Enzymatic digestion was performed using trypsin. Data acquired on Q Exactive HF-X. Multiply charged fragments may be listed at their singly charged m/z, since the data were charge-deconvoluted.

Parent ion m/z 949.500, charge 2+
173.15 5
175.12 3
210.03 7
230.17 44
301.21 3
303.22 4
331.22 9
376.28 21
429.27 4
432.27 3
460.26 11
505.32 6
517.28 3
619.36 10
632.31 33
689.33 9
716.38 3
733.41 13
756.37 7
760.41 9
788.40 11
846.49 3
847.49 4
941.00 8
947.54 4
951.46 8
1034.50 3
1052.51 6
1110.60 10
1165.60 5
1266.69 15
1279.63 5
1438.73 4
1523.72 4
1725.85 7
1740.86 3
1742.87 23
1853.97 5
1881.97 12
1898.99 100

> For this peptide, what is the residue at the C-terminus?
That is lysine (K).

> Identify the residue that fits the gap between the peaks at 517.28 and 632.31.
For a gap of 115.03, the match is aspartate (D), with residue mass 115.03.

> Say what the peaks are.
| m/z | ion |
|---|---|
| 376.28 | y1 |
| 505.32 | y2 |
| 619.36 | y3 |
| 733.41 | y4 |
| 846.49 | y5 |
| 947.54 | y6 |
| 1110.60 | y7 |
| 1266.69 | y9 |
| 1438.73 | y11 |
| 331.22 | b1 |
| 460.26 | b2 |
| 517.28 | b3 |
| 632.31 | b4 |
| 689.33 | b5 |
| 788.40 | b6 |
| 951.46 | b7 |
| 1052.51 | b8 |
| 1165.60 | b9 |
| 1279.63 | b10 |
| 716.38 | y4-NH3 |
| 1034.50 | b8-H2O |
| 303.22 | a1 |
| 432.27 | a2 |
| 760.41 | a6 |
| 941.00 | p-NH3^2+ |
| 230.17 | intact tag |

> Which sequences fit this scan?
{"[TMT6plex]-TEGDGVYTLNNEK[TMT6plex]": 0.99}

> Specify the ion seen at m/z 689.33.
You are looking at b5 at m/z 689.33, which corresponds to the first 5 residues (TEGDG), charge 1+.

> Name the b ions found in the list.
b1, b2, b3, b4, b5, b6, b7, b8, b9 and b10.

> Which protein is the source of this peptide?
Haptoglobin (HP, P00738), residues 119 to 131.